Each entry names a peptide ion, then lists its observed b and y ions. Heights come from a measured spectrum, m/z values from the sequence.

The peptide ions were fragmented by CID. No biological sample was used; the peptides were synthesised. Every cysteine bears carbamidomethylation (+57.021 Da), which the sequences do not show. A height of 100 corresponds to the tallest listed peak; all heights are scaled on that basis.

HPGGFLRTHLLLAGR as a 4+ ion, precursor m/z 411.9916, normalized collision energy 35
118.063(1) [b2^2+];
152.092(1) [y3^2+];
175.085(2) [b4^2+];
175.119(2) [y1];
208.634(1) [y4^2+];
232.140(3) [y2];
235.119(6) [b2];
260.501(1) [y7^3+];
265.176(3) [y5^2+];
289.493(1) [b8^3+];
292.140(1) [b3];
294.184(1) [y8^3+];
303.178(18) [y3];
305.161(1) [b6^2+];
321.719(2) [y6^2+];
335.179(3) [b9^3+];
346.217(1) [y9^3+];
349.162(1) [b4];
372.874(17) [b10^3+];
383.211(1) [b7^2+];
390.248(1) [y7^2+];
416.262(29) [y4];
433.735(3) [b8^2+];
440.772(1) [y8^2+];
448.263(7) [b12^3+];
451.942(1) [y12^3+];
470.949(8) [y13^3+];
471.942(2) [b13^3+];
496.230(1) [b5];
502.265(39) [b9^2+];
503.300(100) [y14^3+];
518.822(1) [y9^2+];
529.346(11) [y5];
558.807(50) [b10^2+];
575.364(1) [y10^2+];
615.349(11) [b11^2+];
642.430(1) [y6];
648.899(1) [y11^2+];
671.891(1) [b12^2+];
677.409(2) [y12^2+];
705.920(2) [y13^2+];
707.409(1) [b13^2+];
754.446(1) [y14^2+];
765.415(1) [b7];
779.489(1) [y7];
866.463(1) [b8]

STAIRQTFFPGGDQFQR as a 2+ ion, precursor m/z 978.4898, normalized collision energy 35
303.178(1) [y2];
373.208(1) [b4];
450.246(1) [y3];
526.251(2) [y9^2+];
529.309(5) [b5];
578.305(67) [y4];
603.817(2) [b11^2+];
650.309(1) [y11^2+];
657.368(3) [b6];
693.331(3) [y5];
714.339(4) [y12^2+];
750.353(4) [y6];
758.416(10) [b7];
807.374(6) [y7];
827.405(8) [b15^2+];
848.931(3) [y14^2+];
884.450(8) [y15^2+];
904.427(43) [y8];
905.484(29) [b8];
1051.496(20) [y9];
1052.552(32) [b9];
1149.605(3) [b10];
1198.564(11) [y10];
1206.627(2) [b11];
1263.648(3) [b12];
1299.612(8) [y11];
1378.675(100) [b13];
1427.670(15) [y12];
1653.802(5) [b15];
1781.861(8) [b16]

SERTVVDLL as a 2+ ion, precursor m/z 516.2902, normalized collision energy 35
217.082(1) [b2];
245.186(6) [y2];
287.153(1) [b5^2+];
336.687(1) [b6^2+];
360.213(7) [y3];
373.183(2) [b3];
394.201(3) [b7^2+];
450.743(100) [b8^2+];
459.281(5) [y4];
474.231(1) [b4];
558.350(1) [y5];
573.299(8) [b5];
659.397(1) [y6];
672.367(25) [b6];
787.394(16) [b7];
815.499(2) [y7];
900.479(20) [b8]

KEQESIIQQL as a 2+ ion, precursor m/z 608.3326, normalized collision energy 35
258.145(3) [b2];
260.160(28) [y2];
358.185(2) [b6^2+];
386.203(6) [b3];
388.219(32) [y3];
414.727(7) [b7^2+];
478.756(8) [b8^2+];
501.303(46) [y4];
515.246(18) [b4];
542.785(70) [b9^2+];
602.278(2) [b5];
614.387(1) [y5];
701.419(10) [y6];
715.362(77) [b6];
828.446(100) [b7];
830.462(4) [y7];
956.505(73) [b8];
958.520(3) [y8];
1084.563(3) [b9];
1087.563(1) [y9]

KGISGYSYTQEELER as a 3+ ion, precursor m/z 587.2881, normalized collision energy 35
175.119(6) [y1];
209.126(1) [y3^2+];
222.134(1) [b5^2+];
273.648(1) [y4^2+];
299.208(2) [b3];
304.162(26) [y2];
338.169(6) [y5^2+];
347.182(1) [b7^2+];
386.240(2) [b4];
402.198(19) [y6^2+];
417.246(37) [y3];
428.714(4) [b8^2+];
443.261(7) [b5];
452.722(50) [y7^2+];
479.237(39) [b9^2+];
534.254(65) [y8^2+];
543.267(54) [b10^2+];
546.288(60) [y4];
577.770(21) [y9^2+];
606.325(11) [b6];
607.788(40) [b11^2+];
659.302(1) [y10^2+];
672.309(29) [b12^2+];
675.331(100) [y5];
687.812(1) [y11^2+];
693.357(20) [b7];
728.851(39) [b13^2+];
731.328(3) [y12^2+];
793.373(37) [b14^2+];
803.389(42) [y6];
816.381(1) [y14^2+];
856.420(53) [b8];
904.437(15) [y7];
957.468(20) [b9];
1067.500(1) [y8];
1085.526(8) [b10];
1154.532(1) [y9];
1214.569(1) [b11];
1317.596(1) [y10];
1343.611(1) [b12]

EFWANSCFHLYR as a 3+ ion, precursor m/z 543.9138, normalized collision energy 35
175.119(2) [y1];
226.137(1) [y3^2+];
277.118(4) [b2];
294.666(3) [y4^2+];
338.182(4) [y2];
368.200(4) [y5^2+];
448.216(12) [y6^2+];
451.266(7) [y3];
463.198(1) [b3];
491.732(56) [y7^2+];
534.235(6) [b4];
548.753(30) [y8^2+];
584.272(100) [y9^2+];
588.325(5) [y4];
590.237(1) [b9^2+];
677.311(52) [y10^2+];
728.311(1) [b11^2+];
735.310(4) [b6];
735.394(4) [y5];
750.846(3) [y11^2+];
895.340(1) [b7];
895.424(1) [y6];
982.456(1) [y7]

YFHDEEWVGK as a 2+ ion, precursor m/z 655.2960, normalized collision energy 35
204.134(3) [y2];
303.203(2) [y3];
311.139(1) [b2];
374.187(1) [y6^2+];
411.159(1) [b6^2+];
448.198(7) [b3];
489.282(5) [y4];
500.230(100) [y8^2+];
504.198(1) [b7^2+];
553.733(1) [b8^2+];
563.225(3) [b4];
573.764(12) [y9^2+];
582.243(1) [b9^2+];
618.325(3) [y5];
692.267(2) [b5];
747.367(7) [y6];
821.310(5) [b6];
862.394(22) [y7];
999.453(16) [y8];
1007.389(4) [b7];
1106.458(9) [b8];
1146.521(1) [y9];
1163.479(2) [b9]

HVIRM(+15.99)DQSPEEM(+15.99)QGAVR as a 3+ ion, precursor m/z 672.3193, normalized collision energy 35
237.135(18) [b2];
253.664(2) [b4^2+];
274.187(3) [y2];
327.181(1) [b5^2+];
339.174(1) [y6^2+];
345.224(2) [y3];
350.219(2) [b3];
384.695(25) [b6^2+];
402.246(10) [y4];
448.724(11) [b7^2+];
468.216(4) [y8^2+];
492.240(36) [b8^2+];
506.320(3) [b4];
516.743(59) [y9^2+];
530.305(9) [y5];
560.259(10) [y10^2+];
605.288(15) [b10^2+];
624.288(9) [y11^2+];
653.355(1) [b5];
677.340(4) [y6];
743.327(10) [b12^2+];
755.319(2) [y13^2+];
768.382(7) [b6];
806.383(9) [y7];
807.356(9) [b13^2+];
833.370(11) [y14^2+];
835.867(3) [b14^2+];
871.385(7) [b15^2+];
889.912(100) [y15^2+];
896.441(11) [b7];
920.919(7) [b16^2+];
935.425(6) [y8];
939.446(31) [y16^2+];
983.473(21) [b8];
1032.478(28) [y9];
1080.526(1) [b9];
1119.510(8) [y10];
1209.568(1) [b10];
1247.568(9) [y11];
1362.595(1) [y12];
1485.646(1) [b12];
1509.631(1) [y13]

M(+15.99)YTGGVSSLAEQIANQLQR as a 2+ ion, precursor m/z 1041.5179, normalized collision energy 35
303.178(5) [y2];
311.106(3) [b2];
412.154(4) [b3];
416.262(13) [y3];
469.175(3) [b4];
526.197(4) [b5];
544.320(24) [y4];
585.815(2) [y10^2+];
625.265(11) [b6];
642.357(3) [y11^2+];
658.363(57) [y5];
712.297(9) [b7];
729.389(100) [y13^2+];
729.400(100) [y6];
799.329(3) [b8];
807.434(4) [y15^2+];
835.945(3) [y16^2+];
842.484(35) [y7];
886.469(14) [y17^2+];
912.413(16) [b9];
970.543(40) [y8];
983.450(13) [b10];
1099.585(32) [y9];
1112.493(16) [b11];
1170.623(51) [y10];
1240.551(8) [b12];
1283.707(12) [y11];
1353.635(29) [b13];
1370.739(22) [y12];
1424.673(18) [b14];
1457.771(36) [y13];
1538.716(8) [b15];
1556.839(4) [y14];
1613.861(2) [y15];
1666.774(7) [b16];
1670.882(12) [y16];
1771.930(1) [y17];
1779.858(5) [b17];
1907.917(8) [b18]

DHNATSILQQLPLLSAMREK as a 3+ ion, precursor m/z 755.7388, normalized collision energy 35
253.093(15) [b2];
270.114(2) [b5^2+];
276.155(2) [y2];
282.152(3) [y4^2+];
361.187(10) [y6^2+];
367.136(7) [b3];
370.172(4) [b7^2+];
426.714(5) [b8^2+];
432.257(3) [y3];
438.173(11) [b4];
474.271(7) [y8^2+];
490.743(5) [b9^2+];
522.797(27) [y9^2+];
539.221(20) [b5];
563.297(8) [y4];
579.339(8) [y10^2+];
611.315(9) [b11^2+];
626.253(10) [b6];
634.334(17) [y5];
643.368(17) [y11^2+];
707.398(25) [y12^2+];
716.383(16) [b13^2+];
721.366(43) [y6];
739.337(33) [b7];
763.940(4) [y13^2+];
772.925(7) [b14^2+];
816.441(4) [b15^2+];
820.482(12) [y14^2+];
834.450(22) [y7];
852.421(26) [b8];
914.522(30) [y16^2+];
917.480(12) [b17^2+];
947.534(9) [y8];
950.040(49) [y17^2+];
980.480(5) [b9];
995.531(12) [b18^2+];
1007.062(100) [y18^2+];
1044.587(64) [y9];
1060.052(13) [b19^2+];
1075.591(4) [y19^2+];
1108.538(8) [b10];
1157.671(5) [y10];
1221.622(11) [b11];
1285.730(2) [y11];
1318.675(1) [b12];
1413.788(1) [y12];
1431.759(1) [b13];
1990.054(1) [b18]

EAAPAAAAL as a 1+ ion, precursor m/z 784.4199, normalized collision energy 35
272.124(1) [b3];
274.176(1) [y3];
345.213(1) [y4];
369.177(5) [b4];
416.250(1) [y5];
440.214(9) [b5];
511.251(19) [b6];
513.303(83) [y6];
582.288(72) [b7];
584.340(19) [y7];
653.325(100) [b8];
655.377(2) [y8]

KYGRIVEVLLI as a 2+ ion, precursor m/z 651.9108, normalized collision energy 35
245.186(3) [y2];
292.166(1) [b2];
309.690(1) [b5^2+];
349.187(1) [b3];
358.270(1) [y3];
359.224(1) [b6^2+];
423.745(1) [b7^2+];
457.338(1) [y4];
473.279(5) [b8^2+];
505.288(1) [b4];
506.332(1) [y9^2+];
529.821(54) [b9^2+];
586.364(100) [b10^2+];
586.381(100) [y5];
618.372(2) [b5];
685.449(1) [y6];
717.441(4) [b6];
798.534(1) [y7];
846.483(4) [b7];
945.552(9) [b8];
954.635(1) [y8];
1011.656(2) [y9];
1058.636(12) [b9];
1171.720(1) [b10];
1174.719(4) [y10]

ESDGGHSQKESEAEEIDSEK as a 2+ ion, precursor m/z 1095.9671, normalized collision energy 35
363.187(16) [y3];
389.130(1) [b4];
446.152(1) [b5];
478.214(13) [y4];
528.223(1) [b10^2+];
583.211(7) [b6];
591.298(9) [y5];
633.273(1) [y11^2+];
636.260(1) [b12^2+];
670.243(3) [b7];
720.341(16) [y6];
736.300(1) [b14^2+];
761.349(1) [y13^2+];
798.301(6) [b8];
800.822(3) [b15^2+];
849.384(9) [y7];
857.364(3) [b16^2+];
873.395(10) [y15^2+];
901.906(6) [y16^2+];
914.877(2) [b17^2+];
920.421(17) [y8];
926.396(7) [b9];
930.416(100) [y17^2+];
958.393(4) [b18^2+];
987.930(8) [y18^2+];
1022.914(18) [b19^2+];
1031.446(27) [y19^2+];
1049.463(8) [y9];
1055.439(4) [b10];
1136.495(26) [y10];
1142.471(2) [b11];
1265.538(18) [y11];
1271.513(8) [b12];
1342.551(6) [b13];
1393.633(18) [y12];
1471.593(9) [b14];
1521.692(6) [y13];
1600.636(7) [b15];
1608.724(18) [y14];
1713.720(6) [b16];
1745.782(1) [y15];
1802.804(1) [y16];
1828.747(14) [b17];
1859.825(1) [y17];
1915.779(1) [b18]